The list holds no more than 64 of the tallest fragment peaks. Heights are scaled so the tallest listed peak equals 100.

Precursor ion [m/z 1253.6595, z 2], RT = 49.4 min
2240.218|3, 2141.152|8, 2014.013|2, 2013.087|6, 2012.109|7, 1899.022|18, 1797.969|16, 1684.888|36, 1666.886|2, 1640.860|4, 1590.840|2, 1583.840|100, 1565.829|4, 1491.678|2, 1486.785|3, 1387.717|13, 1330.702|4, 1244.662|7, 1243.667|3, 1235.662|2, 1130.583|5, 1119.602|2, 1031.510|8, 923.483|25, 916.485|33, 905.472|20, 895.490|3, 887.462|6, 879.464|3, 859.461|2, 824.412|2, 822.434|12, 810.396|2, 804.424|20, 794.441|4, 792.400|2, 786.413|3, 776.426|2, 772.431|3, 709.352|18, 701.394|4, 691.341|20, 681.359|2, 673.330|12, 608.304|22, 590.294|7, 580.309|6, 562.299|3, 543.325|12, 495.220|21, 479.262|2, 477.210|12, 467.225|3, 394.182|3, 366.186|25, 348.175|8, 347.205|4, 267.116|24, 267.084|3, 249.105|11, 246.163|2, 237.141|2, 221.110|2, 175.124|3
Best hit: EHVELTLTPVGSLVDGSAGTPVTAR
Match probability: 99%
Mods: none
Precursor error: -1.2 ppm
Intensity explained: 79%
Backbone bonds with an ion: 19 of 24
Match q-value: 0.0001
Source protein: Uncharacterized protein (MXAN_2462, Q1D9J1)
Measured neutral mass: 2505.304 Da
Peak labels: 347.205 y3+; 467.225 a4+; 477.210 b4-H2O+; 479.262 int HVEL; 495.220 b4+; 543.325 y5+; 580.309 a5+; 590.294 b5-H2O+; 608.304 b5+; 681.359 a6+; 691.341 b6-H2O+; 701.394 y7+; 709.352 b6+; 772.431 y8+; 794.441 a7+; 804.424 b7-H2O+; 822.434 b7+; 859.461 y9+; 895.490 a8+; 905.472 b8-H2O+; 916.485 y10+; 923.483 b8+; 1031.510 y11+; 1119.602 b10+; 1130.583 y12+; 1243.667 y13+; 1244.662 prec-H2O++; 1330.702 y14+; 1387.717 y15+; 1486.785 y16+; 1565.829 y17-H2O+; 1583.840 y17+; 1590.840 b15+; 1666.886 y18-H2O+; 1684.888 y18+; 1797.969 y19+; 1899.022 y20+; 2012.109 y21+; 2141.152 y22+; 2240.218 y23+

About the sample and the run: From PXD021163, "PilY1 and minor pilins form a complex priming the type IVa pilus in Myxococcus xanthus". Biological source: Myxococcus xanthus DK 1622. Recorded for this sample: strain: DK1622 derivative. Enzyme: trypsin. Data were collected on Q Exactive.